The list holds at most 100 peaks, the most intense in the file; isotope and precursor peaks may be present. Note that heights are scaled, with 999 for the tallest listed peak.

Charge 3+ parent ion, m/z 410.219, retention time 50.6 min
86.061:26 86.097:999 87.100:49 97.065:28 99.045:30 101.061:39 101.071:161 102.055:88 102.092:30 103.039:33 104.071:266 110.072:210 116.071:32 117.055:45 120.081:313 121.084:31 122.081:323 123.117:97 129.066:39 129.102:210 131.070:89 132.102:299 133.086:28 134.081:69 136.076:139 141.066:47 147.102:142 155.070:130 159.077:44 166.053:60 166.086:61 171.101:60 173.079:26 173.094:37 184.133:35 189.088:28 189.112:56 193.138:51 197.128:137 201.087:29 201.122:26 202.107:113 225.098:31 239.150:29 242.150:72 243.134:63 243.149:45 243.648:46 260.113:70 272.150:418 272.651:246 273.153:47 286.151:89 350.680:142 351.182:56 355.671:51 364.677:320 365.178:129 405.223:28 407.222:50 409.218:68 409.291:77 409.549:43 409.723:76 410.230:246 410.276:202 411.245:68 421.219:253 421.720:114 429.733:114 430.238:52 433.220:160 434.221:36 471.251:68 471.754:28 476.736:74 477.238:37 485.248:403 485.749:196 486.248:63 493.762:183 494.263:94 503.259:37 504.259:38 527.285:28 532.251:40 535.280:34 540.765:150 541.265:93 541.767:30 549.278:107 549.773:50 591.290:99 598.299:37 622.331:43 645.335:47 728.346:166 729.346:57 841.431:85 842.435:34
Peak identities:
132.102  y1
286.151  b2
433.220  b3
504.259  b4
591.290  b5
728.346  b6
364.677  b6^2+
841.431  b7
421.219  b7^2+
485.248  b8^2+
549.278  b9^2+
242.150  y2-H2O
243.134  y2-NH3
355.671  b6-H2O^2+
476.736  b8-NH3^2+
540.765  b9-NH3^2+
405.223  a3
141.066  internal-AS-H2O
159.077  internal-AS
225.098  internal-SH
409.218  internal-ASHL
86.097  imm L/I
101.071  imm Q
102.055  imm E
110.072  imm H
120.081  imm F
87.100  imm L/I isotope
121.084  imm F isotope
365.178  b6^2+ isotope
421.720  b7^2+ isotope
434.221  b3 isotope
477.238  b8-NH3^2+ isotope
485.749  b8^2+ isotope
486.248  b8^2+ 2nd isotope
541.265  b9-NH3^2+ isotope
541.767  b9-NH3^2+ 2nd isotope
729.346  b6 isotope
842.435  b7 isotope
Match: REFASHLQQL, confident
Monoisotopic mass: 1227.6360 Da
Share of listed intensity explained: 50%
Cleavages seen: 8 of 9
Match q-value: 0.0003
Protein match: Nuclear mitotic apparatus protein 1 (NUMA1, Q14980)
Species: Homo sapiens
Measured neutral mass: 1227.635 Da
Order not shown by the fragments: R1-E2

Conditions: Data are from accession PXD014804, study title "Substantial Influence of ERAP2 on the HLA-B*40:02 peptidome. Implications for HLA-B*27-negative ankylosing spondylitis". Sample: Homo sapiens. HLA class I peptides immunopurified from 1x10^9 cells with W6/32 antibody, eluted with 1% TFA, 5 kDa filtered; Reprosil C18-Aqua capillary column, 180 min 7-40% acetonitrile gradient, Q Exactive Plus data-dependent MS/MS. Experimental condition: strain: HMy2.C1R transfected with HLA-B*40:02; material: B lymphoblastoid cells; extract: HLA class I-bound peptides (W6/32 immunoaffinity, acid elution). Digestion protocol: none (no protease). Fragmentation by HCD.